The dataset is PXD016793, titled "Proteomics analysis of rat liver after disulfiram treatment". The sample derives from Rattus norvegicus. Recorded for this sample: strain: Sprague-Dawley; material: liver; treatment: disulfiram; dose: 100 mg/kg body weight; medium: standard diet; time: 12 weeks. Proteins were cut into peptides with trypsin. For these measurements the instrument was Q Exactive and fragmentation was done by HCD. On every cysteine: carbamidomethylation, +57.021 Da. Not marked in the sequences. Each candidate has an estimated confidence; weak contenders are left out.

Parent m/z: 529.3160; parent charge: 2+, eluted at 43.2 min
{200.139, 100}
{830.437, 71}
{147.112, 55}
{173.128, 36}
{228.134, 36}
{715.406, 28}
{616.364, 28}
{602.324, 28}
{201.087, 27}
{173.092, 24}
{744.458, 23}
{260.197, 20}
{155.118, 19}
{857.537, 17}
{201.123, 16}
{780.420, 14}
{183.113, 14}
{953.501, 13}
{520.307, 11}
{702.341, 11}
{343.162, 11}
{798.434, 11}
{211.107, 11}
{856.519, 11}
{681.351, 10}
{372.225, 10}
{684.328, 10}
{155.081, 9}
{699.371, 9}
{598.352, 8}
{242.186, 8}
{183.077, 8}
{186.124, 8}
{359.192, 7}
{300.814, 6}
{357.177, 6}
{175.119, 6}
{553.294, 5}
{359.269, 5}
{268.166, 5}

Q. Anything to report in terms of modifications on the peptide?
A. No, none.

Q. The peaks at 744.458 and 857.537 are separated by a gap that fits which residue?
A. Measured gap 113.079 versus residue mass 113.084: a match to leucine or isoleucine (L/I).

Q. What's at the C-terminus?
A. Lysine, written K.

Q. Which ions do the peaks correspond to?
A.
147.112,y1
173.092,a2
183.077,b2-H2O
201.087,b2
242.186,y2-H2O
260.197,y2
357.177,internal-EQV
359.269,y3
520.307,parent-H2O²⁺
553.294,b5-H2O
598.352,y5-H2O
616.364,y5
681.351,b6-H2O
699.371,b6
744.458,y6
780.420,b7-H2O
798.434,b7
857.537,y7

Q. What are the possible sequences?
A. {"EALKEQVIK": "99%"}
Looks chimeric with: NLDISRPDK/2 at m/z 529.29, with b2 228.134, b3 343.162, y3 359.192, y5 602.324, y6 715.406, y7 830.437